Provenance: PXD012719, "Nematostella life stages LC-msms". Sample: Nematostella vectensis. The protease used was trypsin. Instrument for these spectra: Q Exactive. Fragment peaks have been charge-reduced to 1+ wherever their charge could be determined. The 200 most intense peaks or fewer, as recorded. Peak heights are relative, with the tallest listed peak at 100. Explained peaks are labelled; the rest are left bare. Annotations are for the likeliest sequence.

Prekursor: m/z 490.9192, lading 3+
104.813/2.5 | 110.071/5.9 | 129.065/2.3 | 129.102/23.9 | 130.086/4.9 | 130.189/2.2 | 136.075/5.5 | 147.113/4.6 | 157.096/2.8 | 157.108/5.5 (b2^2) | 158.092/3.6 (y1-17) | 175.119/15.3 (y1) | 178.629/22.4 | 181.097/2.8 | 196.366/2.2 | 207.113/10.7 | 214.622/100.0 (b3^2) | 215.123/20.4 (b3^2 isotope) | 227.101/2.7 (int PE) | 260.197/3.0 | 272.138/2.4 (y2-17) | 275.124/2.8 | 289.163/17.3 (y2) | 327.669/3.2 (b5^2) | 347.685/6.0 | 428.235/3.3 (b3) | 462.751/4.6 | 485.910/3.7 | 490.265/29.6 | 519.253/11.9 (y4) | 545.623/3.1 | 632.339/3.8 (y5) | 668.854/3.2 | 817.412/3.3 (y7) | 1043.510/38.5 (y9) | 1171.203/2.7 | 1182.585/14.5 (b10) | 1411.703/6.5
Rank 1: RRDPEANITENR - 0.99
Modifications: none
Molecular formula: C58H99N23O22
Calculated mass: 1469.7335 Da
Precursor mass error: +1.5 ppm
Share of listed intensity explained: 61%
Cleavages seen: 7 of 11
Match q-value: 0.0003
Protein match: Purine nucleoside phosphorylase (NEMVEDRAFT_v1g120633, A7SJJ1)
Protein's organism: Nematostella vectensis
Precursor neutral mass: 1469.736 Da